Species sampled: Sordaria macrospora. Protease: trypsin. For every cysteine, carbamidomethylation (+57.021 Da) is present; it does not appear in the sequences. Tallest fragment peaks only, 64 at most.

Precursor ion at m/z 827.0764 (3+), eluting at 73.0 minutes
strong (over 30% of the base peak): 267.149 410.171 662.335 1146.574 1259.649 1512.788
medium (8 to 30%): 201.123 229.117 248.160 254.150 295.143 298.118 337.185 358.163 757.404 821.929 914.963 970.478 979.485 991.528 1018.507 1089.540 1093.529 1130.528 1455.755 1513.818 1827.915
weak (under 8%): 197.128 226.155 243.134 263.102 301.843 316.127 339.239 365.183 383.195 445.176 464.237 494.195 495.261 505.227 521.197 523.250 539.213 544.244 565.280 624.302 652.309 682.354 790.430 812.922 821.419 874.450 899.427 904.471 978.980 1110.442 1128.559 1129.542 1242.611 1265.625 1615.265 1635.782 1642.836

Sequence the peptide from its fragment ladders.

The precursor sits at m/z 827.0764 with charge 3+, so the neutral mass is 2478.207 Da.

y-ion ladder, read starting at the C-terminus, from H2O plus a proton (19.018):
y2 248.160: +229.142 = possibly K + T (order not shown)
y4 464.237: +216.077 = possibly D + T, or E + S (order not shown)
y5 565.280: +101.043 = T
y6 662.335: +97.055 = P
y7 790.430: +128.095 = K
y8 904.471: +114.041 = N
y9 1018.507: +114.036 = N
y10 1089.540: +71.033 = A
y11 1146.574: +57.034 = G
y12 1259.649: +113.075 = L/I
y14 1455.755: +196.106 = possibly P + V (order not shown)
y15 1512.788: +57.033 = G
y17 1827.915: +315.127 = possibly E + W (order not shown)
Last y ion to whole peptide (MH+): 651.30 = residues not identified by this step

b ladder, starting at 1.007 for a proton, read from the N-terminus:
b2 295.143: +294.136 = maybe F + F
b3 410.171: +115.028 = D
b4 523.250: +113.079 = L/I
b5 652.309: +129.059 = E

From these steps alone: {294.136}DLE{315.127}G{196.106}LGANNKPT{216.077}{229.142}. Leu and Ile weigh the same, so both are written L.

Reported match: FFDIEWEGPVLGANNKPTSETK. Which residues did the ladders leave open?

FF accounts for the 294.136 gap (calc. 294.137).
WE accounts for the 315.127 gap (calc. 315.122).
PV accounts for the 196.106 gap (calc. 196.121).
SE accounts for the 216.077 gap (calc. 216.075).
TK accounts for the 229.142 gap (calc. 229.143).
Peptide mass: 2478.207 Da (calculated).

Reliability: firm, 99%
Assigned peaks:
- 197.13: internal-PV
- 201.12: internal-DI-CO
- 226.16: internal-KP
- 229.12: internal-DI
- 243.13: internal-IE
- 248.16: y2
- 254.15: internal-GPV
- 263.10: internal-FD
- 267.15: a2
- 295.14: b2
- 298.12: internal-EW-H2O
- 316.13: internal-EW
- 410.17: b3
- 464.24: y4
- 495.26: a4
- 505.23: internal-FDIE
- 523.25: b4
- 565.28: y5
- 624.30: a5
- 652.31: b5
- 662.34: y6
- 790.43: y7
- 812.92: y16-NH3(2+)
- 821.42: y16(2+)
- 904.47: y8
- 970.48: y18-NH3(2+)
- 978.98: y18(2+)
- 1018.51: y9
- 1089.54: y10
- 1128.56: y11-H2O
- 1129.54: y11-NH3
- 1146.57: y11
- 1242.61: y12-NH3
- 1259.65: y12
- 1455.76: y14
- 1512.79: y15
- 1827.92: y17